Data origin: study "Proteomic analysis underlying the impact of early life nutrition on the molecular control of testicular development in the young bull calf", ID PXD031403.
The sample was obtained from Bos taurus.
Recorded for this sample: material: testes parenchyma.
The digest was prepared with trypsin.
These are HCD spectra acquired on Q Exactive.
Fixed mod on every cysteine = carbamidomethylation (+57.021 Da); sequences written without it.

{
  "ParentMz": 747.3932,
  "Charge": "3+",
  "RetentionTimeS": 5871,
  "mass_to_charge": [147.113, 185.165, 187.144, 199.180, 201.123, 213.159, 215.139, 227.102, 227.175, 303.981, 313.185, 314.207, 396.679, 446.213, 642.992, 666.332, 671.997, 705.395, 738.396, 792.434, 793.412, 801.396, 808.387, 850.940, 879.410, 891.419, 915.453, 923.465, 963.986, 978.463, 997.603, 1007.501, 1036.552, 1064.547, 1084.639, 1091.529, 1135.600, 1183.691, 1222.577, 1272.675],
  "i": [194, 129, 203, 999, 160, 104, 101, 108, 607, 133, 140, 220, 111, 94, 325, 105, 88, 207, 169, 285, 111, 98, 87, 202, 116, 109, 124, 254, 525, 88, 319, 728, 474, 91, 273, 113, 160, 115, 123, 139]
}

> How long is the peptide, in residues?
The peptide has 20 residues.

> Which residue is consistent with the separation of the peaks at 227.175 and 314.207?
Peak-to-peak difference 87.032; matches serine (S), residue mass 87.032.

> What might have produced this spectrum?
LLSPEVEAEHVLMSPNSFIK, 0.99

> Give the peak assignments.
147.113 y(1), 705.395 y(6), 923.465 y(8), 1036.552 y(9), 1272.675 y(11), 801.396 y(14)²⁺, 850.940 y(15)²⁺, 915.453 y(16)²⁺, 963.986 y(17)²⁺, 642.992 y(17)³⁺, 1007.501 y(18)²⁺, 227.175 b(2), 314.207 b(3), 199.180 a(2), 185.165 int VL-CO, 201.123 int LS, 213.159 int VL, 227.102 int PE